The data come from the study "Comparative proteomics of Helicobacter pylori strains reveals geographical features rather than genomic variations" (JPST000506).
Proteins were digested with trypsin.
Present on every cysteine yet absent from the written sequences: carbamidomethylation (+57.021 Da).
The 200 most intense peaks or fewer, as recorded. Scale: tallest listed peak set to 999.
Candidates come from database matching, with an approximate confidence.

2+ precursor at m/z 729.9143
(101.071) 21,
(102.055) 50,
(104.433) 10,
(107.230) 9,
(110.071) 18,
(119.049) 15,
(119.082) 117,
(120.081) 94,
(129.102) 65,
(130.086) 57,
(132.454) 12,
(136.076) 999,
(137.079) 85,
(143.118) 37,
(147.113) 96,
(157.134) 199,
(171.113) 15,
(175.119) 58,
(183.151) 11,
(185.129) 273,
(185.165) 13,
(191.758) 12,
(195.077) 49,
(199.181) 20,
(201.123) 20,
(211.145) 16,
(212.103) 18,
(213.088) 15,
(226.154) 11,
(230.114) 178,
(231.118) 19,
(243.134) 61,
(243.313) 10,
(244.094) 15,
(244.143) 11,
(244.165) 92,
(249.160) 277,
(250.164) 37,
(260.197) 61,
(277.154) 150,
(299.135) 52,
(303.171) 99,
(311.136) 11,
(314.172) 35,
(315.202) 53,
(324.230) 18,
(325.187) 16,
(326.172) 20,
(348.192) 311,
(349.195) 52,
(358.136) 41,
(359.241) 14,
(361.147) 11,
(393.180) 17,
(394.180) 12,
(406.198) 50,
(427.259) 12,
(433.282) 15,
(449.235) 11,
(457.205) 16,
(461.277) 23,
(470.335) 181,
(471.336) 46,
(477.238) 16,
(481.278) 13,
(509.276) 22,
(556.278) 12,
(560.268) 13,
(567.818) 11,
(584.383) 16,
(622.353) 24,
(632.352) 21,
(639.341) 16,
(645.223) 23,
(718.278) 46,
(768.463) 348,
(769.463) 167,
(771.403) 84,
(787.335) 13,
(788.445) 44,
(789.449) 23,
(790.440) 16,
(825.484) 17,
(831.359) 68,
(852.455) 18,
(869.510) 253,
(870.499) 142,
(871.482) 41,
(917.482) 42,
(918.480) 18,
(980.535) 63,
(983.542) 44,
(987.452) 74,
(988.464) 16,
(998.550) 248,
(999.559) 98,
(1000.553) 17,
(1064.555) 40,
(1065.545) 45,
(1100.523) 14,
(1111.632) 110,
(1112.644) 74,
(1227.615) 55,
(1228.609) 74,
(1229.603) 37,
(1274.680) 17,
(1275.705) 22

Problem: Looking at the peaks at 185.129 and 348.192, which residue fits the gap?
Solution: The step is 163.063; tyrosine (Y) has residue mass 163.063 and matches it.

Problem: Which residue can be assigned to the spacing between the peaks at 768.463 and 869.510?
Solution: The gap equals 101.047 and corresponds to threonine (T), which has a residue mass of 101.048.

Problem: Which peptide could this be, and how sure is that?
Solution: ALYLETPSNPLLK, probability 99%

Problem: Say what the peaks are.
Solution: imm(E) 102.055; y1-H2O 129.102; y1-NH3 130.086; imm(Y) 136.076; imm(Y) M+1 137.079; y1 147.113; a2 157.134; PL-CO internal 183.151; b2 185.129; PL internal 211.145; NP internal 212.103; LE internal 243.134; LY-CO internal 249.160; LY-CO internal M+1 250.164; y2 260.197; LY internal 277.154; PSN internal 299.135; PLL internal 324.230; NPL internal 325.187; b3 348.192; b3 M+1 349.195; YLE internal 406.198; a4 433.282; b4 461.277; y4 470.335; y4 M+1 471.336; PSNPL internal 509.276; y5 584.383; PSNPLL internal 622.353; y7 768.463; y7 M+1 769.463; y8 869.510; y9-H2O 980.535; y9 998.550; y9 M+1 999.559; y10 1111.632; y10 M+1 1112.644

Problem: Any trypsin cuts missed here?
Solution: No.

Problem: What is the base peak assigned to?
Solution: The peak at m/z 136.076 is assigned to imm(Y), which represents the immonium ion of tyrosine.